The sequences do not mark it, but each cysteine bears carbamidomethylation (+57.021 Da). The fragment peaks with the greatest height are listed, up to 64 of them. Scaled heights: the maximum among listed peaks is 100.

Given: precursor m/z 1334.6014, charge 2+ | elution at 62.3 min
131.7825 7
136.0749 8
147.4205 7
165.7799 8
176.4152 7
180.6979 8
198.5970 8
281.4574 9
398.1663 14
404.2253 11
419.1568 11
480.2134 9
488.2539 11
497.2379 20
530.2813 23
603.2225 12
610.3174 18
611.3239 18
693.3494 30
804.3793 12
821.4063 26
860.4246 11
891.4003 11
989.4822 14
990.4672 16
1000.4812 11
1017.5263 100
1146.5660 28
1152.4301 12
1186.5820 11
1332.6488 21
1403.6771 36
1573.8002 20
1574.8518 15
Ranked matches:
#1 SEQEEYEAEGIAWEPVQYFNNK[Label:13C(6)15N(2)] | probable, 90%
Error: +1.0 ppm
Cleavages seen: 10 of 21
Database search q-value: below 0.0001
Measured neutral mass: 2667.188 Da
Order not fixed by the main ion series: S1-E5, Y6-E9, P15-V16, F19-K22
Identified fragments: imm. Y at 136.0749; int(PVQY) at 488.2539; y4 at 530.2813; b5 at 603.2225; y5 at 693.3494; y6-NH3 at 804.3793; y6 at 821.4063; y8-NH3 at 1000.4812; y8 at 1017.5263; y9 at 1146.5660; b10 at 1152.4301; y10 at 1332.6488; y11 at 1403.6771; y13 at 1573.8002

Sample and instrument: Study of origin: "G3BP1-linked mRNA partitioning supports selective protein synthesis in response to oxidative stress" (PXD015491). Origin (species): Homo sapiens. Conditions of this sample: strain: PC-3; material: cells; extract: streptavidin pull-down of APEX-biotinylated proteins; silac mix: light empty-vector APEX control and heavy APEX-G3BP1. The peptides result from digestion with trypsin. Fragmentation by HCD; spectra measured on Orbitrap Fusion Lumos.